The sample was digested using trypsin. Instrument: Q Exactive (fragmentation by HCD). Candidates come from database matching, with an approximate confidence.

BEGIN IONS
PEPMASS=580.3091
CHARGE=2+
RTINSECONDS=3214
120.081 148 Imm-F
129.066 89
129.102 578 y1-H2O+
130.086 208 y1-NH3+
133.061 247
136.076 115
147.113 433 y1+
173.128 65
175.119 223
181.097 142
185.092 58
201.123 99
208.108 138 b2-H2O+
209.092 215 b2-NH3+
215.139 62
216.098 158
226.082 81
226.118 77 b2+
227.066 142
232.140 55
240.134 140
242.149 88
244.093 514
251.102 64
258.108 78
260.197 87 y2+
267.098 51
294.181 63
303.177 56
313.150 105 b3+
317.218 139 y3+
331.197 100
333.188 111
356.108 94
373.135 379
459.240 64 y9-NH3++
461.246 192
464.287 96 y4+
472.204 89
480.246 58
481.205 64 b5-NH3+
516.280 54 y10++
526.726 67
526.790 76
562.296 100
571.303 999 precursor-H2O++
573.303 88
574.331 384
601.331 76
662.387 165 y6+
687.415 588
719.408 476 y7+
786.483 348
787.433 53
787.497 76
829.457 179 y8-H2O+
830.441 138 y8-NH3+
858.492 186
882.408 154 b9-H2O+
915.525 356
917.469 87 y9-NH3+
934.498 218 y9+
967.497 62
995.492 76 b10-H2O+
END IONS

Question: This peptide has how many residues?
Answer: 11 residues in total.

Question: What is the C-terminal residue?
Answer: K, that is, lysine.

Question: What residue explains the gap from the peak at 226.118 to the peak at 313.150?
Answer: The residue mass of serine (S) is 87.032, which matches the gap of 87.032.

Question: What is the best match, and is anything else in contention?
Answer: QPSQGPTFGIK, 99%

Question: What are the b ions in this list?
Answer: b2 and b3.

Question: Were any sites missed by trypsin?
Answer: No missed sites.